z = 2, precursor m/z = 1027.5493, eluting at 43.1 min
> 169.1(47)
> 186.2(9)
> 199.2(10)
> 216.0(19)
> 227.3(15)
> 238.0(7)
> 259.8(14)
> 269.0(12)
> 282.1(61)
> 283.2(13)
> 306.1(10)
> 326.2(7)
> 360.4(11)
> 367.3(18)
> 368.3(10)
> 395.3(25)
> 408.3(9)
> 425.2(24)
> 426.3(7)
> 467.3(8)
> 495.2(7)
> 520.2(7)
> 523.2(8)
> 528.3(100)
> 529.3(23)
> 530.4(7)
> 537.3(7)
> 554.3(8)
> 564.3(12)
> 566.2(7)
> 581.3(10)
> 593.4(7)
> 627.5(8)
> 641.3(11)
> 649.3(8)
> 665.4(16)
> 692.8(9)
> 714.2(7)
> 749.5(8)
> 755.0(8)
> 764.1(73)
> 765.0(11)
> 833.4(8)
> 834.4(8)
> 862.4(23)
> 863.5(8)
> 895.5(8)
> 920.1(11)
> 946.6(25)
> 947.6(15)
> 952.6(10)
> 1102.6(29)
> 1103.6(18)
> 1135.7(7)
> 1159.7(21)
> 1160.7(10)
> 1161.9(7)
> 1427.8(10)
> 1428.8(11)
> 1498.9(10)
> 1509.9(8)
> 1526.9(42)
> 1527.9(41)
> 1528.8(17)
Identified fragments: 306.1 [b(3)]; 360.4 [y(3)]; 520.2 [b(6)-NH3]; 528.3 [y(5)]; 529.3 [y(5)+i]; 537.3 [b(6)]; 627.5 [y(6)]; 665.4 [b(7)]; 764.1 [b(17)^2]; 833.4 [b(9)]; 895.5 [y(9)]; 946.6 [b(10)]; 947.6 [b(10)+i]; 952.6 [y(10)]; 1102.6 [b(12)]; 1103.6 [b(12)+i]; 1159.7 [b(13)]; 1160.7 [b(13)+i]; 1427.8 [b(16)]; 1428.8 [b(16)+i]; 1498.9 [a(17)]; 1509.9 [b(17)-NH3]; 1526.9 [b(17)]; 1527.9 [b(17)+i]
Plausible peptides:
* AAYSSGKPAIGVGPGNVPAIID: 0.90
Chemical formula: C92H148N24O29
Mass error: -0.2 ppm
Backbone bonds with an ion: 10 of 21
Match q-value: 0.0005
Protein match: Aldehyde-alcohol dehydrogenase (Ccel_3198, B8I0G2)
Protein positions: 204-225
Cleavage: one end was not made by the enzyme
Order taken from the database: A1-Y3, S4-G6, P8-A9, G11-V12, P14-N16, P18-A19, I20-D22

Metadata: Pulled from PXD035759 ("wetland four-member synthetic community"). Conditions of this sample: organism: Ruminiclostridium cellulolyticum + Desulfovibrio vulgaris + Methanospirillum hungatei + Methanosaeta concilii; strain: H10 + Hildenborough + JF-1 + GP6; material: cells (quad-culture cell pellet); medium: modified VM medium with 10 g/L cellulose. The proteins were cleaved with trypsin. Data were collected with HCD fragmentation on LTQ Orbitrap Elite. Expect fragment mass errors of up to 0.5 m/z.